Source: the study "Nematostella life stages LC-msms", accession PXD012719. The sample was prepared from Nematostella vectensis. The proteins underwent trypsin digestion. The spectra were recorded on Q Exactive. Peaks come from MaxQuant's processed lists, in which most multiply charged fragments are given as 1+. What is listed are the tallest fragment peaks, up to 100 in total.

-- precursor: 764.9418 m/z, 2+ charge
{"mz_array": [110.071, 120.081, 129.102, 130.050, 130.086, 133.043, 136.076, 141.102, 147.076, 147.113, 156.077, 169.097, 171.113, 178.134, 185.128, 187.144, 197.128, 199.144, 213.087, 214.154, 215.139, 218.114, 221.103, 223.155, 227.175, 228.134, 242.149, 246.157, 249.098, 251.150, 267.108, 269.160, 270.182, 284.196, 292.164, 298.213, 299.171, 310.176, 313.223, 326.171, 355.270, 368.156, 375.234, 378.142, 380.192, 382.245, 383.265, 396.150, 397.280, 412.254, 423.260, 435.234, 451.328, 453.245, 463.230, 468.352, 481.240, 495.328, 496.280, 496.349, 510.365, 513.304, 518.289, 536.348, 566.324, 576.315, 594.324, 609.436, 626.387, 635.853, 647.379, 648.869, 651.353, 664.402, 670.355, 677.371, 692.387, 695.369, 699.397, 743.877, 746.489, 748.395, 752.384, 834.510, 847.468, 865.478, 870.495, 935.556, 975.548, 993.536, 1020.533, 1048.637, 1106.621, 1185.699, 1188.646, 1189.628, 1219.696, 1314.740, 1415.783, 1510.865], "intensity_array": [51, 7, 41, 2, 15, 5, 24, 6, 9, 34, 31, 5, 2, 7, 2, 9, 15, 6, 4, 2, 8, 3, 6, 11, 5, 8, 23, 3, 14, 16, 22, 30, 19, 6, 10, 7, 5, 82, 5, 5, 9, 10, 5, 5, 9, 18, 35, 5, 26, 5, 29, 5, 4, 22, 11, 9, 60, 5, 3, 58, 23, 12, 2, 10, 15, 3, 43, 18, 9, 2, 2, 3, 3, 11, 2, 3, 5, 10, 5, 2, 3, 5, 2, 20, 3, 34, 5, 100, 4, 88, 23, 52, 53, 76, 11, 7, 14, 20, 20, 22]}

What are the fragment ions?
- y8, 935.556
- b9, 993.536
- y2, 310.176
- y10, 1185.699
- b4, 481.240
- b10, 1106.621
- y9, 1048.637
- H immonium, 110.071
- b5, 594.324
- y1-H2O, 129.102
- y1, 147.113
- b8, 865.478
- y3, 423.260
- Y immonium, 136.076
- int(QI), 242.149
- a4, 453.245
- int(EH), 267.108
- y12, 1415.783
- y7, 834.510
- y11, 1314.740
- int(HI), 251.150
- y1-NH3, 130.086
- b2-H2O, 197.128
- b11, 1219.696
- int(EH-H2O), 249.098
- b4-H2O, 463.230
- y5, 664.402
- int(HI-CO), 223.155
- b6, 695.369
- int(TEH), 368.156
- y2-H2O, 292.164
- y4, 536.348
- a2, 187.144
- int(EHI), 380.192
- int(VQ), 228.134
- b2, 215.139
- int(AVQI), 412.254
- int(II), 227.175
- b7-H2O, 748.395
- b3-H2O, 326.171
- int(AVQ), 299.171
- y12-H2O²⁺, 699.397
- y11-H2O²⁺, 648.869
- b8-H2O, 847.468
- b5-H2O, 576.315
- int(AV), 171.113
- y5-NH3, 647.379
- int(QI-CO), 214.154

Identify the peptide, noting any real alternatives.
1) LTEHITAVQIIYK, probability 99%

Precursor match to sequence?
theoretical_mz=764.9403; error=+1.9 ppm.

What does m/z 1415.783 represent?
m/z 1415.783 is assigned as y12, that is, the last 12 residues (TEHITAVQIIYK), charge 1+.